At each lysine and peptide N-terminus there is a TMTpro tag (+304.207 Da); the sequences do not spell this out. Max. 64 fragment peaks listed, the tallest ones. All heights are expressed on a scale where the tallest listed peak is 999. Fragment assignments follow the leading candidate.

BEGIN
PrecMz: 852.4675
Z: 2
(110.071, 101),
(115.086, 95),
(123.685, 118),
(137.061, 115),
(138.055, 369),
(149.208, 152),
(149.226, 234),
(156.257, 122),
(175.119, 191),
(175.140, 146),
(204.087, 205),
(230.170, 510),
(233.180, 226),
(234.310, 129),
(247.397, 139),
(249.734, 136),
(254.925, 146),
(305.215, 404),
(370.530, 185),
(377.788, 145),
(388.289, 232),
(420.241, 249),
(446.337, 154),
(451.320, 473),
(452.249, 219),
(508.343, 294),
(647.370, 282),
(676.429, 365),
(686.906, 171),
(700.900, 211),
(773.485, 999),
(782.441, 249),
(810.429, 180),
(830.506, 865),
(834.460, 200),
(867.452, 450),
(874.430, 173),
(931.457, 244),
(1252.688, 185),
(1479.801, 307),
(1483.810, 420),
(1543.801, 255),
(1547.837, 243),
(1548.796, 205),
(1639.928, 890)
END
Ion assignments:
ion	m/z
tag ion	305.22
y1	451.32
b1	452.25
y2	508.34
b4-CH4SO	647.37
y4	676.43
y5	773.49
b5-CH4SO	810.43
y6	830.51
b6-CH4SO	867.45
b5	874.43
b6	931.46
y10	1252.69
Plausible peptides: {"M(ox)GTTYGPPAGK": 0.99}
Mods: oxidation on M1 | Calculated monoisotopic mass: 1702.9209 Da | Share of listed intensity explained: 41% | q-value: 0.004 | Measured neutral mass: 1702.920 Da | Order not shown by the fragments: G2-Y5, P8-A9

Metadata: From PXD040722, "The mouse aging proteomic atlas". In terms of species, the sample is from Mus musculus. Sample conditions: strain: C57BL/6J; genotype: wild type; mixed in run: ages 6, 15, 24 and 30 months. The proteins underwent trypsin digestion. Instrument = Orbitrap Fusion Lumos.